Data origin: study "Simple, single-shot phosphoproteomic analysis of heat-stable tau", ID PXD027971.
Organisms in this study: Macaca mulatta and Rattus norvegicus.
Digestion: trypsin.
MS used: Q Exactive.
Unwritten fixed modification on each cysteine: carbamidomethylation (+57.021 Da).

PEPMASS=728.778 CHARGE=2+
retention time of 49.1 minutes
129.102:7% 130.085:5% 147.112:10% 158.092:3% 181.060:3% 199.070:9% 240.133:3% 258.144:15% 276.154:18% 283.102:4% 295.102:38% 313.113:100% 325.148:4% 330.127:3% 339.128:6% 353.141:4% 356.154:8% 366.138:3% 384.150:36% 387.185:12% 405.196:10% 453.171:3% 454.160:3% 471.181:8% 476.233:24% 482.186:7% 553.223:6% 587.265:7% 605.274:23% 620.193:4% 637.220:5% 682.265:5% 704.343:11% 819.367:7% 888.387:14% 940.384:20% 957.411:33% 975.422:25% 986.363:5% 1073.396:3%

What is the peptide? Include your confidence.
(-17.03)-QSNASS(+79.97)DVEAEEK
Match confidence: 99%
Not ruled out: none found

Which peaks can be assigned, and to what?
129.10 = y1-H2O; 130.09 = y1-NH3; 147.11 = y1; 181.06 = b2-H2O; 199.07 = b2; 258.14 = y2-H2O; 276.15 = y2; 295.10 = b3-H2O; 313.11 = b3; 330.13 = int EAE; 356.15 = a4; 366.14 = b4-H2O; 384.15 = b4; 387.19 = y3-H2O; 405.20 = y3; 453.17 = b5-H2O; 471.18 = b5; 476.23 = y4; 587.27 = y5-H2O; 605.27 = y5; 704.34 = y6; 819.37 = y7; 888.39 = y8-H3PO4; 975.42 = y9-H3PO4; 986.36 = y8; 1073.40 = y9